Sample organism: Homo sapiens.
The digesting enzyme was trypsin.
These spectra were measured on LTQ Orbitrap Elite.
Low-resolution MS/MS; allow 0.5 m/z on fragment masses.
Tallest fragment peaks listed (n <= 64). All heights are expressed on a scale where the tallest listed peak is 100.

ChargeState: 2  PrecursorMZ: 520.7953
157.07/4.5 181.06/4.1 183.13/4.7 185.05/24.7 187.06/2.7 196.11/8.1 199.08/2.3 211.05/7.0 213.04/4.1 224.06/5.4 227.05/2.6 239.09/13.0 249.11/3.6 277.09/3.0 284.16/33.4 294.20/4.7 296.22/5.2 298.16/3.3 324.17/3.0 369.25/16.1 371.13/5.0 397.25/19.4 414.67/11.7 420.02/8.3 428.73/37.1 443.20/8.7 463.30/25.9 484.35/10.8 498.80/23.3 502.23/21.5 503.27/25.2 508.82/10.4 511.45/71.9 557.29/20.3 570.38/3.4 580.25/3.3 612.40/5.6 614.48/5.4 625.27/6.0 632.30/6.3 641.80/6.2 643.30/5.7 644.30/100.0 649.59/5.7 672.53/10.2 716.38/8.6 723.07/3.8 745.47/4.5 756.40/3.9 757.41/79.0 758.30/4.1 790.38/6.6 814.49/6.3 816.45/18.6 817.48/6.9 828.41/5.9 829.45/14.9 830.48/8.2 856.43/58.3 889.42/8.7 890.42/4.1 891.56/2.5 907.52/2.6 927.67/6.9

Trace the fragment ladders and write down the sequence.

Precursor: m/z 520.7953; charge: 2+; neutral mass: 1039.576 Da.

From a start of water plus a proton (19.018), the y ions read from the C-terminal end:
y? 181.06: +162.04 = a stretch of undetermined residues
y? 296.22: +115.16 = D
y? 443.20: +146.98 = F
y? 557.29: +114.09 = N
y? 644.30: +87.01 = S
y? 757.41: +113.11 = L/I
y? 856.43: +99.02 = V
The gap from the last y ion to the whole peptide (MH+) is 184.15, which corresponds to perhaps A + L/I, or P + S (order unknown)

The b ladder begins at 1.007 (a proton) and is read from the N-terminus:
b2 185.05: +184.04 = perhaps A + L/I, or P + S (order unknown)
b3 284.16: +99.11 = V
b4 397.25: +113.09 = L/I
b5 484.35: +87.10 = S
b7 745.47: +261.12 = perhaps F + N, or M(+15.99) + N (order unknown)
From the last b ion to the whole peptide (MH+ - H2O): 277.10 = perhaps N + Y (order unknown)

Partial sequence: [184.04 Da]VLSNFD[162.04 Da]. L stands for leucine or isoleucine, which have the same mass.

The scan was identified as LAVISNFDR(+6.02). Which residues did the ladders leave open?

LA accounts for the 184.04 gap (calc. 184.121).
R(+6.02) accounts for the 162.04 gap (calc. 162.121).
Total: 1039.576 Da calculated, 1039.576 Da from the precursor.

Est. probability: 0.99
Marked peaks: 644.30 = y5+, 757.41 = y6+, 511.45 = precursor-H2O++, 856.43 = y7+, 428.73 = y7++, 284.16 = b3+, 185.05 = b2+, 557.29 = y4+, 397.25 = b4+, 369.25 = a4+, 484.35 = b5+, 443.20 = y3+, 296.22 = y2+, 745.47 = b7+, 157.07 = a2+, 181.06 = y1+, 758.30 = y6+ 13C, 570.38 = a6+, 580.25 = b6-H2O+